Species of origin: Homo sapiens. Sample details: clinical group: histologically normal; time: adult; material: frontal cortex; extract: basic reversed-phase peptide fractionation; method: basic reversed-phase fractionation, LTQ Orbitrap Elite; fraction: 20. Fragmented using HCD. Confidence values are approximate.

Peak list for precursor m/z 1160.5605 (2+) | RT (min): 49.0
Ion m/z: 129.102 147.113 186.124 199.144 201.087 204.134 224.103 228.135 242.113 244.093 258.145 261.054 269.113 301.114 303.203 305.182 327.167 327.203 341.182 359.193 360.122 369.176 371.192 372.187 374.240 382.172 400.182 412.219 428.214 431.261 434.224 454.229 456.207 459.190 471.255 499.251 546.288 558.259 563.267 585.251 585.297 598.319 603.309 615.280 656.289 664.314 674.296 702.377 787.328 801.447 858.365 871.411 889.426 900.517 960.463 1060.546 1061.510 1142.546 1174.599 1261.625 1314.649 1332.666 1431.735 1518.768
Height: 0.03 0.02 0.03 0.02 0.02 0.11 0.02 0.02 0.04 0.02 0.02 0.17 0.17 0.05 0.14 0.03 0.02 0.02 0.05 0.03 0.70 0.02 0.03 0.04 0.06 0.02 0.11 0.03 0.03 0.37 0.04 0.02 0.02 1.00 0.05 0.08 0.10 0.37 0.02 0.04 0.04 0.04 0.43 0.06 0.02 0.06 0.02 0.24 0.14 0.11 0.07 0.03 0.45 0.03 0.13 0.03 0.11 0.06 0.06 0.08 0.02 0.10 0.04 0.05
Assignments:
* 147.113 = y(1)
* 204.134 = y(2)
* 305.182 = y(3)
* 434.224 = y(4)
* 563.267 = y(5)
* 664.314 = y(6)
* 889.426 = y(8)
* 960.463 = y(9)
* 1061.510 = y(10)
* 1174.599 = y(11)
* 1261.625 = y(12)
* 1332.666 = y(13)
* 1431.735 = y(14)
* 1518.768 = y(15)
* 359.193 = b(4)
* 674.296 = b(7)
* 129.102 = y(1)-18
* 186.124 = y(2)-18
* 871.411 = y(8)-18
* 1314.649 = y(13)-18
* 242.113 = b(3)-18
* 341.182 = b(4)-18
* 412.219 = b(5)-18
* 656.289 = b(7)-18
* 258.145 = int. SVA
* 327.167 = int. PQT
* 456.207 = int. PQTE
* 585.251 = int. PQTEE
Match: ATSVAEDQSVASLTAPQTEETGK
Confidence in the match: 99%
Other contenders: nothing close
Molecular formula: C95H158N26O41
Protein: Microtubule-associated protein 1A (MAP1A, P78559)
Neutral mass: 2319.106 Da
Stretches of unproven order: A1-V4, A5-D7, P16-Q17